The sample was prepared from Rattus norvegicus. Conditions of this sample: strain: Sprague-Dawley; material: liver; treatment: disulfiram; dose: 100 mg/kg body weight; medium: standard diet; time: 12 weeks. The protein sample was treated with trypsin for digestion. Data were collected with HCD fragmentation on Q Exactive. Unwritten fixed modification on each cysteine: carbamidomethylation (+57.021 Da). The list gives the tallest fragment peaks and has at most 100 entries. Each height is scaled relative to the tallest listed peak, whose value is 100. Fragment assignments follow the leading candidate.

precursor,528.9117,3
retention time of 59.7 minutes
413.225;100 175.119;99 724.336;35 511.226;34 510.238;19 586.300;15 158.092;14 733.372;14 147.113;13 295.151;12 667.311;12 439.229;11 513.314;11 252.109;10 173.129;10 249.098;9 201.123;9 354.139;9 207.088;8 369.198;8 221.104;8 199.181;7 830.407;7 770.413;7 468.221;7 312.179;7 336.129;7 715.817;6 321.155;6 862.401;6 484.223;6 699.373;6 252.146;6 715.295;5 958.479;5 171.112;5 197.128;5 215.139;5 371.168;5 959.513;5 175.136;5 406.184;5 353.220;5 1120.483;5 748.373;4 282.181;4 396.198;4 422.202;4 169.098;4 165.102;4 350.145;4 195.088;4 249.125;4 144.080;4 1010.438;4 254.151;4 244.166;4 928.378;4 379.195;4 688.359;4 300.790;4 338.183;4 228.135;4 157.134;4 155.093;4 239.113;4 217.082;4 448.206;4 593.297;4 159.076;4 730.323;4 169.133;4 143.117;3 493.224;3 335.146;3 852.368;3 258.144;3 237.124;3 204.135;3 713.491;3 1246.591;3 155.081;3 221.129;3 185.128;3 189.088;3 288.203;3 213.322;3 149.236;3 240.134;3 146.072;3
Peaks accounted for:
158.092: y1-NH3
175.119: y1
252.109: b2
321.155: y2-NH3
338.183: y2
422.202: y3-NH3
439.229: y3
448.206: b4-NH3
586.300: y4
667.311: y10^2
715.817: y11-NH3^2
724.336: y11^2
733.372: y5
852.368: b7
862.401: y6
1120.483: y8
Peptide candidates:
#1 HNGREEEFFTYR (confident)
PTMs: none
Matched intensity: 33%
Cleavages seen: 9 of 11
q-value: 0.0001
Protein match: C4b-binding protein alpha chain (C4bpa, Q63514)
Species: Rattus norvegicus
Stretches of unproven order: G3-R4